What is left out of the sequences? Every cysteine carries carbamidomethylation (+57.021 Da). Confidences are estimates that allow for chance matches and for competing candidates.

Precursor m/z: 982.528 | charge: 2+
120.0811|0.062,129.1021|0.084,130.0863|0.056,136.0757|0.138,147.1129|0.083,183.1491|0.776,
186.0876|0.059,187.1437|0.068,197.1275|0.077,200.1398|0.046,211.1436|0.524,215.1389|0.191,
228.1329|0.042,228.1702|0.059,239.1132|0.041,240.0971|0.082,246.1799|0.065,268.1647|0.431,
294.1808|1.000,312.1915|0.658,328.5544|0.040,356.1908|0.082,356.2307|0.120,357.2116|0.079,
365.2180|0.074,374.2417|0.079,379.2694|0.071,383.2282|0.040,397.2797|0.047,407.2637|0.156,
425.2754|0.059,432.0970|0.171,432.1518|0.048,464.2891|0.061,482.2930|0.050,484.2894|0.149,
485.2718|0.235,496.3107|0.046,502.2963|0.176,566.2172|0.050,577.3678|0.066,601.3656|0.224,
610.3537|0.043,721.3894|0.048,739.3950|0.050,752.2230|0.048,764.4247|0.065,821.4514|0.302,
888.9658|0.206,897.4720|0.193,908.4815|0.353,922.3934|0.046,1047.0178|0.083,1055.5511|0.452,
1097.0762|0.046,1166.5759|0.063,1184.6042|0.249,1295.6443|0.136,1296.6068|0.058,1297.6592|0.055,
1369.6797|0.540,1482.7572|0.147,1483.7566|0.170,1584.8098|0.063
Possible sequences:
#1 AVPLTLGQEFSGYVQQVK	very high, 99%
Elemental formula: C90H142N22O27
Theoretical neutral mass: 1963.0415 Da
Protein: Fumarate hydratase, mitochondrial (FH, P07954)
Location: 239-256
Species: Homo sapiens
Precursor neutral mass: 1963.041 Da
What each peak is: 120.0811 (imm. F) | 129.1021 (y1-H2O) | 130.0863 (y1-NH3) | 136.0757 (imm. Y) | 147.1129 (y1) | 183.1491 (internal PL-CO) | 186.0876 (internal GQ) | 187.1437 (internal LT-CO) | 197.1275 (internal VP) | 200.1398 (internal VQ-CO) | 211.1436 (internal PL) | 215.1389 (internal LT) | 228.1329 (internal VQ) | 228.1702 (y2-H2O) | 246.1799 (y2) | 268.1647 (b3) | 294.1808 (internal PLT-H2O) | 312.1915 (internal PLT) | 356.1908 (internal VQQ) | 356.2307 (y3-H2O) | 357.2116 (y3-NH3) | 374.2417 (y3) | 425.2754 (internal PLTL) | 464.2891 (b5-H2O) | 482.2930 (b5) | 484.2894 (y4-H2O) | 485.2718 (y4-NH3) | 502.2963 (y4) | 577.3678 (b6-H2O) | 601.3656 (y5) | 610.3537 (internal PLTLGQ) | 764.4247 (y6) | 821.4514 (y7) | 888.9658 (y16-NH3²⁺) | 897.4720 (y16²⁺) | 908.4815 (y8) | 1055.5511 (y9) | 1166.5759 (y10-H2O) | 1184.6042 (y10) | 1369.6797 (y12) | 1482.7572 (y13) | 1483.7566 (y13 M+1)

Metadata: Biological source: Homo sapiens. Ion dissociation was performed by HCD.